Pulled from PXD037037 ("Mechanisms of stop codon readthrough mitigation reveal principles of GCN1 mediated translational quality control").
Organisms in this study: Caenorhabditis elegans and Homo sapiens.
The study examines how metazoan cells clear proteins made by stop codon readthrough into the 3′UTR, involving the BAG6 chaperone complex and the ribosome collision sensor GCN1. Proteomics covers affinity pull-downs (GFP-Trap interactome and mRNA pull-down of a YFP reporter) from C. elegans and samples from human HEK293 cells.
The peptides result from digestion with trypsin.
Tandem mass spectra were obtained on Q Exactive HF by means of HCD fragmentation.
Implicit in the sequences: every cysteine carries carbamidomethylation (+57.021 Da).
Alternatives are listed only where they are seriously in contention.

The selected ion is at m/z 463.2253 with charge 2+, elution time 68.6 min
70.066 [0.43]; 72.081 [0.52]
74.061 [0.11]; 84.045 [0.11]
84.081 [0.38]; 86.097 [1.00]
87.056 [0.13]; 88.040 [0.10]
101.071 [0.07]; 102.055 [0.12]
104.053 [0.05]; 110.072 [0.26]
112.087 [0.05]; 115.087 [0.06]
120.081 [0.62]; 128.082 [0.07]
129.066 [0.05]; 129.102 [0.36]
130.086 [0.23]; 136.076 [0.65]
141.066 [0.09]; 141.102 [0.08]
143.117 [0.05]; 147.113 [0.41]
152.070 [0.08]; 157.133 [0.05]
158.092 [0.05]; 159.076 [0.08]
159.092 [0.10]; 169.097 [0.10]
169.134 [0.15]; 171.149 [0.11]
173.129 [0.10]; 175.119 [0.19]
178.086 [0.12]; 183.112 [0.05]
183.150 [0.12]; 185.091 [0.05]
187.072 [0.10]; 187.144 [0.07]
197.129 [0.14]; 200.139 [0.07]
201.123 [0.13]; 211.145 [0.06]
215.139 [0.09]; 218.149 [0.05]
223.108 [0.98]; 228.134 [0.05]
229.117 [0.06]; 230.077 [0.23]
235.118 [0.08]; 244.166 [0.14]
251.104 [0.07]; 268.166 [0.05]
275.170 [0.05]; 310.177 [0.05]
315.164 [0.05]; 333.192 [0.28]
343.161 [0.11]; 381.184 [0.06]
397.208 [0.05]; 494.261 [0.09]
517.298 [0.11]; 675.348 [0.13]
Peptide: SYDNIWK - 75%; alternatively another sequence or form - 25%
Fragment ions: imm K-NH3 84.081 | imm L/I 86.097 | imm N 87.056 | imm D 88.040 | y1-H2O 129.102 | y1-NH3 130.086 | imm Y 136.076 | y1 147.113 | imm W 159.092 | a2 223.108 | b2 251.104 | y2 333.192 | int DNI 343.161 | y5 675.348